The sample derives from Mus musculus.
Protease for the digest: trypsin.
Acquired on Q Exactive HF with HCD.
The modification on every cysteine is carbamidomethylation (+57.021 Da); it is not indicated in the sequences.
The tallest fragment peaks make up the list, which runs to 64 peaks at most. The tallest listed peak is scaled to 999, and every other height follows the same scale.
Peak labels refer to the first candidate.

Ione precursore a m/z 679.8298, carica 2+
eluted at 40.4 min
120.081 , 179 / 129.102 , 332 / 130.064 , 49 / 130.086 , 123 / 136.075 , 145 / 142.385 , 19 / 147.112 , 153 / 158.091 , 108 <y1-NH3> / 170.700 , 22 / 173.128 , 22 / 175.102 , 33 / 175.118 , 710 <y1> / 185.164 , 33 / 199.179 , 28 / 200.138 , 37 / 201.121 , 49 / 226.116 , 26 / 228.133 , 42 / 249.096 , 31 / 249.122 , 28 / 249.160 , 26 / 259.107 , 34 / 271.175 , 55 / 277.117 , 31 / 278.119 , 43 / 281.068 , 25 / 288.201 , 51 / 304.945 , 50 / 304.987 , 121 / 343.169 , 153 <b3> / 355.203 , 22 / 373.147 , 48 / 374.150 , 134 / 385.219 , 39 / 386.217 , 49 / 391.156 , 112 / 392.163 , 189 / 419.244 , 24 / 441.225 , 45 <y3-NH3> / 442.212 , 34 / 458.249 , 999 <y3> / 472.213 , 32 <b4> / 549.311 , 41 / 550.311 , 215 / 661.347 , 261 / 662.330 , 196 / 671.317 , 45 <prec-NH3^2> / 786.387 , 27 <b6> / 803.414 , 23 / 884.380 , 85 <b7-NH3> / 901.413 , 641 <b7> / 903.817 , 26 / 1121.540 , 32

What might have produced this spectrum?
{"RADEWKDPWR": "95%"}

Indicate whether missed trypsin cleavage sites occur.
missed=2; after R1 and K6.